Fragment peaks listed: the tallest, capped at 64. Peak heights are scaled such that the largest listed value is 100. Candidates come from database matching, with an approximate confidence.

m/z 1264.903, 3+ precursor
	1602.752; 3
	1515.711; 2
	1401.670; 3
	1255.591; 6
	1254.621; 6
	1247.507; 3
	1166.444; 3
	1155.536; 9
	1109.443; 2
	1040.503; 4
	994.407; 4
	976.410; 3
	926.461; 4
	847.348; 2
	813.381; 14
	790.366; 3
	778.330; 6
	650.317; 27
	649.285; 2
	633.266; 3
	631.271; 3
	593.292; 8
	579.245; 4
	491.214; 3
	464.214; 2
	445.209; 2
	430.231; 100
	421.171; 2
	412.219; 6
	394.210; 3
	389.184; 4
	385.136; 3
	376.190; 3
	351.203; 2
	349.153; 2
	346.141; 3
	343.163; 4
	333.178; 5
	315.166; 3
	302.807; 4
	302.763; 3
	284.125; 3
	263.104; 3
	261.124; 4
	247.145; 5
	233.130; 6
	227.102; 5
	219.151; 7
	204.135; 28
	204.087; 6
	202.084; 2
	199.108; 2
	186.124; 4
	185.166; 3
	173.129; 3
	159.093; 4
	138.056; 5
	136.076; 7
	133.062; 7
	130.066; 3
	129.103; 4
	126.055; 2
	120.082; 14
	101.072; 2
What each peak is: y2 +GK (204.135), y3 +E (333.178), y4 +P (430.231), y5 +Y (593.292), y6 +G (650.317), y7 +Y (813.381), y8 +L (926.461), y9 +N (1040.503), y10 +D (1155.536), y11 +V (1254.621), y12 +F (1401.670), y13 +N (1515.711), y14 +S (1602.752), b2 +FV (247.145), b3 +E (376.190), b4 +D (491.214), b6 +SA (649.285), b7 +E (778.330), b9 +SE (994.407), b10 +D (1109.443), b11 +G (1166.444), y1-H2O (129.103), y2-H2O (186.124), y3-H2O (315.166), y4-H2O (412.219), y23-H2O++ (1255.591), b6-H2O (631.271), b8-H2O (847.348), b12-H2O (1247.507), a2 (219.151), int PE-CO (199.108), int SN (202.084), int PE (227.102), int YP-CO (233.130), int YP (261.124), int FD (263.104), int PEG (284.125), int DNL (343.163), int SNF (349.153), int SAFD (421.171), imm(F) (120.082), imm(Y) (136.076)
Peptide call: FVEDSAESEDGVSASAFDFTVSNFVDNLYGYPEGK
Probability: 99%
Modifications: none | Elemental formula: C169H238N38O62 | Bonds covered: 21 of 34 | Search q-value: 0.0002 | Observed mass: 3791.687 Da

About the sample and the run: The study covers Mus musculus and Rattus norvegicus. The proteins had been digested by trypsin. Method used for fragmentation: HCD.